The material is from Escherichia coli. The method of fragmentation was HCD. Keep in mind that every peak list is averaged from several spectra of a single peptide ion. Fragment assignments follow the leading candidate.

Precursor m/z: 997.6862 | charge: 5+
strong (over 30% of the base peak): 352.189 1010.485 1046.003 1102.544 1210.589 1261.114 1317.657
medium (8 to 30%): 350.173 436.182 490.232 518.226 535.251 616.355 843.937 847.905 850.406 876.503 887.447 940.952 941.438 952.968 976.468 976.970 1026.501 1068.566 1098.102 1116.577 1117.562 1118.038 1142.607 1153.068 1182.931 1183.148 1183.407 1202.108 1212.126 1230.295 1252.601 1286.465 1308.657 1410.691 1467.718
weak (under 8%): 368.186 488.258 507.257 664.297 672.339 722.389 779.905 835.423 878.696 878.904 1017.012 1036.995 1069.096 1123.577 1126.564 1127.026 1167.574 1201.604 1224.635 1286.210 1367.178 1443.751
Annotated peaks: 1046.003 [y18++]; 1261.114 [y22++]; 1317.657 [y23++]; 1010.485 [y17++]; 1210.589 [y21++]; 1102.544 [y19++]; 887.447 [y15++]; 952.968 [y16++]; 1153.068 [y20++]; 535.251 [b5+]; 1142.607 [y9+]; 976.970 [b19++ iso1]; 941.438 [b18++ iso1]; 1308.657 [y23-H2O++]; 1118.038 [b22-NH3++]; 436.182 [b4+]; 847.905 [b16++]; 1252.601 [y22-NH3++]; 518.226 [b5-NH3+]; 940.952 [b18++]; 843.937 [y14++]; 976.468 [b19++]; 616.355 [y5+]; 876.503 [y7+]; 1410.691 [y25++]; 1167.574 [b23-NH3++]; 1443.751 [y12+]; 1367.178 [y24++]; 835.423 [y14-NH3++]; 722.389 [y12++]; 664.297 [b6+]; 1036.995 [y18-H2O++]; 488.258 [y4+]; 779.905 [y13++]; 507.257 [a5+]
Top hit: ASYNVEGAFQASNKNIADAVNSVLTDTIADMSQDTSIHEFIKQNAR
Confidence in the match: almost certain, 99%
Mods: none | Formula: C212H335N61O76S | Calculated monoisotopic mass: 4983.3945 Da | Cleavages seen: 24 of 45 | Source protein: Uncharacterized lipoprotein YajG (yajG, P0ADA5) | Position in protein: 147-192 | Order not fixed by the main ion series: A1-N4, G7-I16, A17-D18, V20-N21, T35-I37, H38-E39, F40-I41, Q43-R46